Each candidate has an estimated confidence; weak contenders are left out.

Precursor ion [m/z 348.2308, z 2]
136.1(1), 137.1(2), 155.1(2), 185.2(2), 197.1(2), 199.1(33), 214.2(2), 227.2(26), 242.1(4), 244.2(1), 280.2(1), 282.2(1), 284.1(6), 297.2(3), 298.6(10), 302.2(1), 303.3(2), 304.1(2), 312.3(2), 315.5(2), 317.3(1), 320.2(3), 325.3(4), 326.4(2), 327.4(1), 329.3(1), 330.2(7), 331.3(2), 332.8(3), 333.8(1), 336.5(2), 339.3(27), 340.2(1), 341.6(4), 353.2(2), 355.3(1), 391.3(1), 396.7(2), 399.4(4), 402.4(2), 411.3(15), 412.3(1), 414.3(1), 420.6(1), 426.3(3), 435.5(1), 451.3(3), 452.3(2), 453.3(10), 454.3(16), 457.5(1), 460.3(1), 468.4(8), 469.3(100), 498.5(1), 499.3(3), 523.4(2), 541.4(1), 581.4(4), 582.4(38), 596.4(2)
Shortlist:
1) IIGGVTK[Label:13C(6)15N(2)], confident, 99%
Chemical formula: C25[13C]6H58N6[15N]2O9 | Cleavages seen: 3 of 6 | Order taken from the database: G4-K7
Matched peaks:
* 469.3 = y5+
* 582.4 = y6+
* 199.1 = a2+
* 339.3 = parent-H2O++
* 227.2 = b2+
* 284.1 = b3+
* 451.3 = y5-H2O+

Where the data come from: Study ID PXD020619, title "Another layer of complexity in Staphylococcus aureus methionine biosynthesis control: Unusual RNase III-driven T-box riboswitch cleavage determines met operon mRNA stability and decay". Sampled organism(s): Staphylococcus aureus subsp. aureus str. Newman. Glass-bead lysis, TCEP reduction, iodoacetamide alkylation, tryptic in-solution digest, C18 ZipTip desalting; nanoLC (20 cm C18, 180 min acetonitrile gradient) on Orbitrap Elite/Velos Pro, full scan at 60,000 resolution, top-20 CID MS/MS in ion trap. Protein digestion was performed with trypsin. Precursor fragmentation: CID. Fragments were measured at unit resolution, so match them within 0.5 m/z.